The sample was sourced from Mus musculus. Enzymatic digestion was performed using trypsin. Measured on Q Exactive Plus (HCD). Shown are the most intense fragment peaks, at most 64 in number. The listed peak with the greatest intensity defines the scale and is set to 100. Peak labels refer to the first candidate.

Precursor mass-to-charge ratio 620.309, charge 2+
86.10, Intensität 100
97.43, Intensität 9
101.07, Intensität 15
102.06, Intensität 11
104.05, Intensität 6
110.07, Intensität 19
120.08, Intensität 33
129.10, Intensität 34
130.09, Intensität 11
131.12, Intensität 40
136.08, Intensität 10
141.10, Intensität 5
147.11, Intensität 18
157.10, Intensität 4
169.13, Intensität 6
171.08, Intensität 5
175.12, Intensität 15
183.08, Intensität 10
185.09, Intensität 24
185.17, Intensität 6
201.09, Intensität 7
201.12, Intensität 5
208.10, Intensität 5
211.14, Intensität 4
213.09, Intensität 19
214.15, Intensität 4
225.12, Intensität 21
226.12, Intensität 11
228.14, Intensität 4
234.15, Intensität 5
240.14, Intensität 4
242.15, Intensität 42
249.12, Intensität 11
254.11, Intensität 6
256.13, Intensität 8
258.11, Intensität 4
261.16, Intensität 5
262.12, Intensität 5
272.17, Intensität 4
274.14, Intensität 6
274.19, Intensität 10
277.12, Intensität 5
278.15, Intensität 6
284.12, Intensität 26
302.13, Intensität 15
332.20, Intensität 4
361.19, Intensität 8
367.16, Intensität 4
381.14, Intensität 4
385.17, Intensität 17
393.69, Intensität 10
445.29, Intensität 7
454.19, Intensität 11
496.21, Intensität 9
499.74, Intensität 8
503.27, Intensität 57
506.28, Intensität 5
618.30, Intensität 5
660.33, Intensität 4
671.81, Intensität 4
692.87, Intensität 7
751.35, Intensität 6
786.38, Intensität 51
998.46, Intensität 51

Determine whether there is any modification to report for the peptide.
No, none.

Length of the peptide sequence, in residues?
The peptide is 11 residues long.

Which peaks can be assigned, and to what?
147.11 -> y1 +K, 278.15 -> y2 +M, 503.27 -> y4 +PQ, 618.30 -> y5 +D, 786.38 -> y7 +PA, 393.69 -> y7^2+, 998.46 -> y9 +PD, 499.74 -> y9^2+, 242.15 -> b2 +IQ, 129.10 -> y1-H2O, 130.09 -> y1-NH3, 225.12 -> b2-NH3, 214.15 -> a2, 185.09 -> int. PD-CO, 213.09 -> int. PD, 226.12 -> int. QP, 284.12 -> int. DPA, 496.21 -> int. PDPAD, 86.10 -> Imm-L/I, 101.07 -> Imm-Q, 104.05 -> Imm-M

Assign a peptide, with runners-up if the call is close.
  IQPDPADPQMK (confidence 0.99)